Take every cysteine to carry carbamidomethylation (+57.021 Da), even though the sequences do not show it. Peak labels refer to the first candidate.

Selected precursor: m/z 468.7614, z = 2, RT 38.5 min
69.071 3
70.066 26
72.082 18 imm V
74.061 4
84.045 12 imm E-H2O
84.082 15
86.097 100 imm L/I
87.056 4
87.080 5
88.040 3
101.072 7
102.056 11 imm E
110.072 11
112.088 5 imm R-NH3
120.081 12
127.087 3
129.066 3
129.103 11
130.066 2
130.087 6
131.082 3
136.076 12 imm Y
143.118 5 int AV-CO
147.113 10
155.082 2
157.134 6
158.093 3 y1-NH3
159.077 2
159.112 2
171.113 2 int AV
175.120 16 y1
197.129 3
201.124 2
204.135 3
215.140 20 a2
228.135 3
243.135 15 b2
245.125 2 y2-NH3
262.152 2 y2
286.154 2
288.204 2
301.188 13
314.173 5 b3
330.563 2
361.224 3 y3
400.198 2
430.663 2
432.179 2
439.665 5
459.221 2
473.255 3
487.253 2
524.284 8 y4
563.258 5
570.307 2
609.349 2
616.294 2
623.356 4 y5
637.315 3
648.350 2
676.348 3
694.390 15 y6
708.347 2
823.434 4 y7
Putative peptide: IEAVYVSR
Confidence: 0.99
Competing matches: none close
Mods: none | Chemical formula: C42H69N11O13 | Monoisotopic mass: 935.5076 Da | Precursor mass error: +0.7 ppm | Explained intensity: 56% | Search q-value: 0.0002 | From protein: RNA-binding protein 15 (RBM15, Q96T37) | Taxon: Homo sapiens | Measured neutral mass: 935.508 Da | Residues whose order the peaks leave open: none

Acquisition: Sample species: Homo sapiens. Enzyme: trypsin. The experiment used HCD for fragmentation.